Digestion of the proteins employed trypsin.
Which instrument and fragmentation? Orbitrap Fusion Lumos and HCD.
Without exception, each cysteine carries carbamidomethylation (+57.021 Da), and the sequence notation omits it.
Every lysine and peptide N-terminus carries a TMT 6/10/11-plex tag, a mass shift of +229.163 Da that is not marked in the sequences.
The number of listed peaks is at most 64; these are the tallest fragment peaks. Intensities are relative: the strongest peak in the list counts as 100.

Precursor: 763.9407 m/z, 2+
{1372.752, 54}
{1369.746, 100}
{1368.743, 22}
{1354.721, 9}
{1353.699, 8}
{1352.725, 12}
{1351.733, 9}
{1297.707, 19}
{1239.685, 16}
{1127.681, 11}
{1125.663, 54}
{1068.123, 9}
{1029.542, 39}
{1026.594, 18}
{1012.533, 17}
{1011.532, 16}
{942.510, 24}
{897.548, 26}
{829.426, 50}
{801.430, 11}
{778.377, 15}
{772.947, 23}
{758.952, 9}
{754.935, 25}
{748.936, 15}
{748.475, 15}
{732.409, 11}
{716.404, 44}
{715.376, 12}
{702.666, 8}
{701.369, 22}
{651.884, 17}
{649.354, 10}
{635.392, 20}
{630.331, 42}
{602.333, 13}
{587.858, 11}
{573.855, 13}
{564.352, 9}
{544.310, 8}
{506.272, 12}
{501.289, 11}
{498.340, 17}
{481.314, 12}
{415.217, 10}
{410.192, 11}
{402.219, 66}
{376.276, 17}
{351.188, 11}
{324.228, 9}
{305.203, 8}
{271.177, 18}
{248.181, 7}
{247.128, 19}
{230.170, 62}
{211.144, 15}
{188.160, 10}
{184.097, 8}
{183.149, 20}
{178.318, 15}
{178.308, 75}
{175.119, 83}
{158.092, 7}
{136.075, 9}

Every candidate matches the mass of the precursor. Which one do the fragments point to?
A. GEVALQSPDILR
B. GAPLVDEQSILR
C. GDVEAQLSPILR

Chosen: C (GDVEAQLSPILR).

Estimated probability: 0.99
Assignments: 175.119 y1, 498.340 y4, 897.548 y8, 1026.594 y9, 1125.663 y10, 402.219 b2, 501.289 b3, 630.331 b4, 701.369 b5, 829.426 b6, 942.510 b7, 1029.542 b8, 1239.685 b10, 158.092 y1-NH3, 271.177 y2-NH3, 481.314 y4-NH3, 1011.532 b8-H2O, 602.333 a4, 801.430 a6, 754.935 parent-H2O++, 183.149 internal PI-CO, 211.144 internal PI, 324.228 internal PIL, 230.170 intact tag, 1012.533 b8-H2O 13C